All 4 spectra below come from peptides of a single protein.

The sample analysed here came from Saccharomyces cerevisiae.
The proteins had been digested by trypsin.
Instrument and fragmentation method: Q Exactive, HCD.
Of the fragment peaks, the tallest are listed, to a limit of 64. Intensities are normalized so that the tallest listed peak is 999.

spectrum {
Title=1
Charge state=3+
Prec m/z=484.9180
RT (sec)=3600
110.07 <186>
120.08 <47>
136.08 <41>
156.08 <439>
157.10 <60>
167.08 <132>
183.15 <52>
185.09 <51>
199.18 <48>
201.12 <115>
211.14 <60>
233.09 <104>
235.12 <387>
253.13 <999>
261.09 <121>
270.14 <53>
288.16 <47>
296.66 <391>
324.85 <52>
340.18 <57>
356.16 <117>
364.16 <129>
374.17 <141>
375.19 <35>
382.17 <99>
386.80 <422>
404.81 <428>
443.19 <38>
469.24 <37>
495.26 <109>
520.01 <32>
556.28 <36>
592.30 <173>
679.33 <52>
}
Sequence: EMIISSLSPLEPH
Est. probability: 99%
Runners-up: none
What each peak is:
110.07	imm(H)
156.08	y1
157.10	SP-CO internal
167.08	SP-H2O internal
183.15	PL-CO internal
185.09	SP internal
201.12	IS internal
211.14	PL internal
233.09	a2
235.12	y2-H2O
253.13	y2
261.09	b2
270.14	ISS-H2O internal
288.16	ISS internal
296.66	y5++
356.16	b3-H2O
364.16	y3-H2O
374.17	b3
375.19	SSLS internal
382.17	y3
469.24	b4-H2O
495.26	y4
556.28	b5-H2O
592.30	y5
679.33	y6

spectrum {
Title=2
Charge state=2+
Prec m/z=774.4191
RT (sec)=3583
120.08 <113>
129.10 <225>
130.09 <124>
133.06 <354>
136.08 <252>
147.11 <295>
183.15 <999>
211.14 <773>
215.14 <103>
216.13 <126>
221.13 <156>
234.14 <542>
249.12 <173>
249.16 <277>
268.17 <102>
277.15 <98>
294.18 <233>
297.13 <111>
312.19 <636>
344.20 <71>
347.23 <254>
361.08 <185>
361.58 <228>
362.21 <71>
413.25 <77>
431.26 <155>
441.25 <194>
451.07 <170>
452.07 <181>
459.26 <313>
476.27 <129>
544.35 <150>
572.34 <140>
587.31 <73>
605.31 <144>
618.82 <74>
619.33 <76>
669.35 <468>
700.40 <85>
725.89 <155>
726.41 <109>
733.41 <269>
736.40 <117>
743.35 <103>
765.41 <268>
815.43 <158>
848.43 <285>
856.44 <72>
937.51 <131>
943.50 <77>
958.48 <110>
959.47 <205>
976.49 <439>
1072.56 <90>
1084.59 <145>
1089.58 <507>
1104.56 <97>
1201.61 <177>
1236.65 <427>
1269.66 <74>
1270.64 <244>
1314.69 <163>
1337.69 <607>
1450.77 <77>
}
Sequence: PLTFLQDKEELSK
Est. probability: 99%
Runners-up: none
What each peak is:
120.08	imm(F)
129.10	y1-H2O
130.09	y1-NH3
147.11	y1
183.15	a2
211.14	b2
215.14	LT internal
216.13	y2-H2O
221.13	TF-CO internal
234.14	y2
249.12	TF internal
294.18	b3-H2O
312.19	b3
344.20	LTF-H2O internal
347.23	y3
362.21	LTF internal
431.26	a4
441.25	b4-H2O
459.26	b4
476.27	y4
544.35	a5
572.34	b5
587.31	y5-H2O
605.31	y5
618.82	y10++
619.33	y10++ isotope
669.35	y11++
700.40	b6
725.89	y12++
733.41	y6
765.41	precursor-H2O++
815.43	b7
848.43	y7
958.48	y8-H2O
959.47	y8-NH3
976.49	y8
1072.56	b9
1089.58	y9
1201.61	b10
1236.65	y10
1314.69	b11
1337.69	y11
1450.77	y12

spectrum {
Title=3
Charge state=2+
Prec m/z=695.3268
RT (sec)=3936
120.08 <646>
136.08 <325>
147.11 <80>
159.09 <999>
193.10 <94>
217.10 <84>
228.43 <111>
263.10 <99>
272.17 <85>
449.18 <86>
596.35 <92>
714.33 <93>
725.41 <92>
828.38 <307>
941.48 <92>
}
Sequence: FDWLNFYQEK
Est. probability: 99%
Runners-up: none
What each peak is:
120.08	imm(F)
136.08	imm(Y)
147.11	y1
159.09	imm(W)
263.10	b2
449.18	b3
714.33	y5
828.38	y6
941.48	y7

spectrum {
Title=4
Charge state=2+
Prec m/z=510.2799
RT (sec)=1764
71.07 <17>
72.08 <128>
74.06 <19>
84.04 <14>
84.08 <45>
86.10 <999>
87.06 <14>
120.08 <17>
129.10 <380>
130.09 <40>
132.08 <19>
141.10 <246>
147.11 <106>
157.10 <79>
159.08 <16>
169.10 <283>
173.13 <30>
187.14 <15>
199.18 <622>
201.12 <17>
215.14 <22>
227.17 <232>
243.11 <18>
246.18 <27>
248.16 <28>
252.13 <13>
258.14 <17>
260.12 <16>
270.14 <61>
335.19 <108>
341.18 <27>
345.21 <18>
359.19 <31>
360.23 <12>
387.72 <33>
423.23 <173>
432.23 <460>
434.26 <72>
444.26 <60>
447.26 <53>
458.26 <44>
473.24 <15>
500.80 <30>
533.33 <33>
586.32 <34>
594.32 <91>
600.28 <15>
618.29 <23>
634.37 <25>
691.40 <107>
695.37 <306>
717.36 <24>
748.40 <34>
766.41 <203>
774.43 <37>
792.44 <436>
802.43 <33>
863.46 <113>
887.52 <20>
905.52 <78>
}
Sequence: GVPATFSNVK
Est. probability: 99%
Runners-up: none
What each peak is:
72.08	imm(V)
74.06	imm(T)
84.08	imm(K-NH3)
87.06	imm(N)
120.08	imm(F)
129.10	a2
130.09	y1-NH3
147.11	y1
157.10	b2
246.18	y2
252.13	PAT-H2O internal
270.14	PAT internal
423.23	y8-H2O++
432.23	y8++
447.26	y4
594.32	y5
618.29	PATFSN internal
695.37	y6
748.40	y7-H2O
766.41	y7
863.46	y8

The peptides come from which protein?
N-terminal acetyltransferase A complex subunit NAT1 (NAT1, P12945).

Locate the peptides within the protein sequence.
PLTFLQDKEELSK (315-327), GVPATFSNVK (340-349), FDWLNFYQEK (795-804), EMIISSLSPLEPH (832-844).

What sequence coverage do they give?
They cover 46 of 854 residues (5%).